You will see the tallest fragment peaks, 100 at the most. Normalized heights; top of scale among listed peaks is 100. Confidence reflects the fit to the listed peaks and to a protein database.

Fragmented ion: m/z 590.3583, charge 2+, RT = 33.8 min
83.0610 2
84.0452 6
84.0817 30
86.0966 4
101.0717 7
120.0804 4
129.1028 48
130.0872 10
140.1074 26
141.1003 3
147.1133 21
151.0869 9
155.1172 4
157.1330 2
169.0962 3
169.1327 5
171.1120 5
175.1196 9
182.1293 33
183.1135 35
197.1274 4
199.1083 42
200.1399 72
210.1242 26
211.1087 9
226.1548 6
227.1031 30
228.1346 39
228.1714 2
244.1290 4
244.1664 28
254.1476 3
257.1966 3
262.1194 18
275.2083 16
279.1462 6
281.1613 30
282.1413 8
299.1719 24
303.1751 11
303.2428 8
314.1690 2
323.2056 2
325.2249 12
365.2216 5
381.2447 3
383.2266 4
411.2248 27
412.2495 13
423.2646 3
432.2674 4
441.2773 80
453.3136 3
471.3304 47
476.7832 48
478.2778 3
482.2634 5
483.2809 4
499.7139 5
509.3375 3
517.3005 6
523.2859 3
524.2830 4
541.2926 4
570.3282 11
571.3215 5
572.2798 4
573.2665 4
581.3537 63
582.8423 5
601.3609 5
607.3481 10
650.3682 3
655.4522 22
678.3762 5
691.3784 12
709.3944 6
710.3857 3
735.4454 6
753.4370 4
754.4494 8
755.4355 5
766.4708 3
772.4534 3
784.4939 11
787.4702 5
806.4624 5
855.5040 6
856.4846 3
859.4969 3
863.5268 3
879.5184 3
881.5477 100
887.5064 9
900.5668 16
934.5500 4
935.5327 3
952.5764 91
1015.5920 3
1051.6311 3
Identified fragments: 147.1133: y1 +K; 275.2083: y2 +K; 471.3304: y4 +PV; 655.4522: y5 +K(+56.03); 784.4939: y6 +E; 881.5477: y7 +P; 441.2773: y7(2+); 952.5764: y8 +A; 228.1346: b2 +QV; 299.1719: b3 +A; 709.3944: b6 +PEK(+56.03); 129.1028: y1-H2O; 130.0872: y1-NH3; 257.1966: y2-H2O; 432.2674: y7-H2O(2+); 210.1242: b2-H2O; 211.1087: b2-NH3; 281.1613: b3-H2O; 691.3784: b6-H2O; 887.5064: b8-H2O; 1015.5920: b9-H2O; 101.0717: a1; 200.1399: a2; 581.3537: p-H2O(2+); 169.0962: internal AP; 169.1327: internal PV-CO; 171.1120: internal VA; 197.1274: internal PV; 199.1083: internal PE-CO; 227.1031: internal PE; 228.1714: internal VK; 314.1690: internal EK(+56.03); 325.2249: internal PVK; 411.2248: internal PEK(+56.03); 482.2634: internal APEK(+56.03); 607.3481: internal PEK(+56.03)PV; 735.4454: internal PEK(+56.03)PVK; 84.0452: E-H2O immonium; 84.0817: K-NH3 immonium
Candidate peptides: {"QVAPEK(+56.03)PVKK": 0.90}
Chemical formula: C54H94N14O15
Theoretical neutral mass: 1178.7023 Da
Precursor error: -0.2 ppm
Explained intensity: 67%
Backbone bonds with an ion: 7 of 9
Protein match: Activated RNA polymerase II transcriptional coactivator p15 (SUB1, P53999)
Organism: Homo sapiens

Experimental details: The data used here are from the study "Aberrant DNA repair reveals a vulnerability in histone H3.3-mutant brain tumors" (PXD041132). The sample was taken from Homo sapiens. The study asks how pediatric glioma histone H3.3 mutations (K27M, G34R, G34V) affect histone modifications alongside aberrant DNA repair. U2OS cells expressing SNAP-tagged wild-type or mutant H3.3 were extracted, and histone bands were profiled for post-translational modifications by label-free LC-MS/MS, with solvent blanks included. Experimental condition: strain: U2OS; material: cells (histone gel bands from total extract). Digest: trypsin. Acquisition details: instrument Q Exactive HF, fragmentation HCD.